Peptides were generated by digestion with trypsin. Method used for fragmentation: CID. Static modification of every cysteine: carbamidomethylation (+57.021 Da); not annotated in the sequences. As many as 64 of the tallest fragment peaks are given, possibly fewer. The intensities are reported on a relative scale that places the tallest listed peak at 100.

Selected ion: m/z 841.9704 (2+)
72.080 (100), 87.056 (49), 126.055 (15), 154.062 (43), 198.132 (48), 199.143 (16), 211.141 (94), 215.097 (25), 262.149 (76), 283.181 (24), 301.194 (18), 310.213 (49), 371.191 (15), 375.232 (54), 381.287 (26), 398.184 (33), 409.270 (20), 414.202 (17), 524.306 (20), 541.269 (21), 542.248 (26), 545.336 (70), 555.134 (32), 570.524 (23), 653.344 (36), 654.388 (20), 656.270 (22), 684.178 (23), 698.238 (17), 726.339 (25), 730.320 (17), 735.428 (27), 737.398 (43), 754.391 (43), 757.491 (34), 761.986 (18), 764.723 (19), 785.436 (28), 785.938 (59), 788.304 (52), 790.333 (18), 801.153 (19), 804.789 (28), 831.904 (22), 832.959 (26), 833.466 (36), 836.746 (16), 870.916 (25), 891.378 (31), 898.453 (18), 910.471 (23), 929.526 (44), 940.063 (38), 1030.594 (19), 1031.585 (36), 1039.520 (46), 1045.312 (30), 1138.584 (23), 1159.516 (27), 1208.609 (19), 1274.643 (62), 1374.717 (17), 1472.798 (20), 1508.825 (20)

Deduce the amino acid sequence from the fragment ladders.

Neutral precursor mass: 1681.926 Da, from m/z 841.9704 at charge 2+.

y ions in order from the C-terminus, measured from water plus a proton (19.018):
y2 262.149: +243.131 = a gap, perhaps D + K, or R + S
y3 375.232: +113.083 = L/I
y5 545.336: +170.104 = a gap, perhaps A + V, or G + L/I
y7 757.491: +212.155 = a gap, perhaps L/I + V
y9 929.526: +172.035 = a gap, perhaps D + G
y(n) 1274.643: +345.117 = unidentified residues
y(n) 1472.798: +198.155 = a gap consistent with V + V
Step from the last y ion to MH+: 210.14 = a gap, perhaps L/I + P

For the b series, read from the N-terminus and start from a proton (1.007):
b2 211.141: +210.134 = a gap, perhaps L/I + P
b3 310.213: +99.072 = V
b4 409.270: +99.057 = V
b5 524.306: +115.036 = D
b6 653.344: +129.038 = E
b7 754.391: +101.047 = T
b(n) 1039.520: +285.129 = a gap, perhaps E + R, or V + W
b(n) 1138.584: +99.064 = V
b(n) 1508.825: +370.241 = unidentified residues
MH+ minus water minus the last b ion: 156.10 = R

The complement of y 757.491 lies 113.07 from b 1039.520: L/I
The complement of y 262.149 lies 87.03 from b 1508.825: S

These singly charged ions give only part of the sequence: [gap 210.134]VVDET[gap 172.035]LV[gap 170.104]LSR. Read L as L or I.

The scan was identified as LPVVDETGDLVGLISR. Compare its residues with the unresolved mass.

Gap 210.134 -> LP (210.137)
Gap 172.035 -> GD (172.048)
Gap 170.104 -> GL (170.106)
Total: 1681.925 Da calculated, 1681.926 Da from the precursor.

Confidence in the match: high, 99%
Annotation:
72.080	immonium V
211.141	b2
262.149	y2
545.336	y5
1274.643	y12
375.232	y3
310.213	b3
1039.520	b10
929.526	y9
754.391	b7
653.344	b6
833.466	precursor-NH3++
757.491	y7
785.436	y15++
832.959	precursor-H2O++
1138.584	b11
1472.798	y14
524.306	b5
1508.825	b15
409.270	b4
1030.594	y10
199.143	int. VV